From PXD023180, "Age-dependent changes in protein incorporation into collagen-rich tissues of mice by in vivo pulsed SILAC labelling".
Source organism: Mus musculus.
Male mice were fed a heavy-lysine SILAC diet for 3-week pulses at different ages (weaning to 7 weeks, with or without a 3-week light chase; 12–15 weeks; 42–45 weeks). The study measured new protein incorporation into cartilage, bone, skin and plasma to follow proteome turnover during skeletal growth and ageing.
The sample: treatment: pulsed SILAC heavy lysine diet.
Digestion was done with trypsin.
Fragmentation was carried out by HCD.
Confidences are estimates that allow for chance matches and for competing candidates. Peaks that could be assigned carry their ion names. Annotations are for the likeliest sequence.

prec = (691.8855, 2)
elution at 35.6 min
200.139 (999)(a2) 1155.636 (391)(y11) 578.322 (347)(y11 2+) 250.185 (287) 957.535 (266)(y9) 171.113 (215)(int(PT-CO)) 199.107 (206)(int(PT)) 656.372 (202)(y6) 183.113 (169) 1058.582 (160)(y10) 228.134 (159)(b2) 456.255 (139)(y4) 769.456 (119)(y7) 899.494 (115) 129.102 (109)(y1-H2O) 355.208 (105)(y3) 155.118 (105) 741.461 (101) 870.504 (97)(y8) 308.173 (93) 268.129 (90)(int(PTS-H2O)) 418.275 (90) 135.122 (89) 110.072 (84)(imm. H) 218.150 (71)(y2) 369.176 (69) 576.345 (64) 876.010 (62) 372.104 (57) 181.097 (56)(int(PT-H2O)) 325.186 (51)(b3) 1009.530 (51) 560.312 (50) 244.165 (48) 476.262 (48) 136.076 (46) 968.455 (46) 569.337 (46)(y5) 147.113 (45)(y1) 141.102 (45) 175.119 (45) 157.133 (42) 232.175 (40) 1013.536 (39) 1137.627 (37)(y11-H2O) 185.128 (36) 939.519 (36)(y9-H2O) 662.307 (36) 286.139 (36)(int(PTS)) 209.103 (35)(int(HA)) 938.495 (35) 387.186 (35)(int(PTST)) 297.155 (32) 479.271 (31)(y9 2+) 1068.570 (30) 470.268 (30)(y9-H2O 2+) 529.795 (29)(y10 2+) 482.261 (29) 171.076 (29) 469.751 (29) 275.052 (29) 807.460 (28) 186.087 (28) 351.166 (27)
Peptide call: NLPTSTLSLTHAK
Estimated confidence: very high
Other possibilities: -
Mods: none
Theoretical neutral mass: 1381.7565 Da
Source protein: Nebulin (Neb, A0A571BF58)
Residues: 5441-5453
Peptide ends: one end was not made by the enzyme